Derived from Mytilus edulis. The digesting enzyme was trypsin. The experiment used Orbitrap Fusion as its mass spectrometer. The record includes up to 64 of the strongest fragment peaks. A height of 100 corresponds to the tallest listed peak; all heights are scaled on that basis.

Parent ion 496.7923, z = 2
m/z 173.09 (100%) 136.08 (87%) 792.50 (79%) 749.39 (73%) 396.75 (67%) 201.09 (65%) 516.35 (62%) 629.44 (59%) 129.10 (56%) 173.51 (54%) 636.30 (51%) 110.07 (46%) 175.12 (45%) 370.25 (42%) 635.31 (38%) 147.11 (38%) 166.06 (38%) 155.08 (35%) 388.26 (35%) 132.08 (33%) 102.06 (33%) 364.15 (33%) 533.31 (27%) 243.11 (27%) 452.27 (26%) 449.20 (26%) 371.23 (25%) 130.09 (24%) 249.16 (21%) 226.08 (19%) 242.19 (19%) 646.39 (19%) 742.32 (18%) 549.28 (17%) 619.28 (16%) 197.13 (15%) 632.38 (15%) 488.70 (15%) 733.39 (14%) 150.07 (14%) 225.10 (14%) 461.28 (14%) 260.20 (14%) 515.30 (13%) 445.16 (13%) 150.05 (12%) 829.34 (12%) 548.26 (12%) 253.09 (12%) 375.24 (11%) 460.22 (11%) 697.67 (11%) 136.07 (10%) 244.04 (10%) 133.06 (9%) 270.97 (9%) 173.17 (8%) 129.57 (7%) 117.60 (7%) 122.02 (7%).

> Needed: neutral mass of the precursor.
991.570 Da, which is the difference m/z − 1.00728 multiplied by 2.

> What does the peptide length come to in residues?
The peptide is 8 residues long.

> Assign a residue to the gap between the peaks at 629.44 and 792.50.
Peak-to-peak difference 163.06; matches tyrosine (Y), residue mass 163.06.

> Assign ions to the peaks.
147.11 [y1 +K], 260.20 [y2 +I], 388.26 [y3 +Q], 516.35 [y4 +K], 629.44 [y5 +L], 792.50 [y6 +Y], 396.75 [y6++], 461.28 [y7++ +E], 201.09 [b2 +AE], 364.15 [b3 +Y], 733.39 [b6 +LKQ], 129.10 [y1-H2O], 130.09 [y1-NH3], 242.19 [y2-H2O], 370.25 [y3-H2O], 371.23 [y3-NH3], 452.27 [y7-H2O++], 173.09 [a2], 533.31 [internal YLKQ], 102.06 [imm E], 136.08 [imm Y]

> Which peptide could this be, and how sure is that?
- AEYLKQIK (very high)

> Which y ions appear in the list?
y1, y2, y3, y4, y5, y6 and y7.

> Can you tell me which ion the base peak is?
The identity of the m/z 173.09 peak is a2: the first 2 residues (AE), charge 1+, minus CO.